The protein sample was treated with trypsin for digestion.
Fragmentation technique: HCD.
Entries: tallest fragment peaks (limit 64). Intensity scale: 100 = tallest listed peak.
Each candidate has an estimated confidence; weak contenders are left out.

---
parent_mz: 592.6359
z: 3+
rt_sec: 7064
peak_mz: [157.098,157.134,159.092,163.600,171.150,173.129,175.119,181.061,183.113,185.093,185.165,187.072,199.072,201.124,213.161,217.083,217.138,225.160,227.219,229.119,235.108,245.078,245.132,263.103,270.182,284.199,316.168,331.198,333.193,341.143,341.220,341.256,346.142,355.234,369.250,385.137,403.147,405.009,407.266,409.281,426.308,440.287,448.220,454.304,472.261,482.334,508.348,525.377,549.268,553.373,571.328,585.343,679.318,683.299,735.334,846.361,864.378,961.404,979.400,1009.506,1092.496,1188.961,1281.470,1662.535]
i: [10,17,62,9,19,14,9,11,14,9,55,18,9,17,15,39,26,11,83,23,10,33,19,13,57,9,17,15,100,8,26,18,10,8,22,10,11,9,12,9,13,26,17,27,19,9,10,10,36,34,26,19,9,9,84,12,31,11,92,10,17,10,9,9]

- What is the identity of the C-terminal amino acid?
  K, that is, lysine.

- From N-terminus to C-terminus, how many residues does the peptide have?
  16 residues.

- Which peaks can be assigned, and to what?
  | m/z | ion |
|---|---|
| 333.193 | y(2) |
| 448.220 | y(3) |
| 549.268 | y(4) |
| 735.334 | y(6) |
| 864.378 | y(7) |
| 979.400 | y(8) |
| 1092.496 | y(9) |
| 213.161 | b(2) |
| 270.182 | b(3) |
| 369.250 | b(4) |
| 482.334 | b(5) |
| 553.373 | b(6) |
| 316.168 | y(2)-NH3 |
| 846.361 | y(7)-H2O |
| 185.165 | a(2) |
| 341.256 | a(4) |
| 525.377 | a(6) |
| 157.098 | internal GV |
| 187.072 | internal EG |
| 199.072 | internal TD-H2O |
| 201.124 | internal ID-CO |
| 217.083 | internal TD |
| 217.138 | internal MI-CO |
| 229.119 | internal ID |
| 245.078 | internal DE |
| 245.132 | internal MI |
| 284.199 | internal VLA |
| 341.220 | internal GVLA |
| 403.147 | internal GETD |
| 159.092 | immonium W |

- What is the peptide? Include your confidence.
  VLGVLAMIDEGETDWK 99%

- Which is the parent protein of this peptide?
  inorganic diphosphatase (ppa1b, Q568N9), residues 141 to 156.

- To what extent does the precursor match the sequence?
  The calculated value is m/z 592.6343, and the resulting error is +2.7 ppm.

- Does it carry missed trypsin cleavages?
  Missed sites: 0.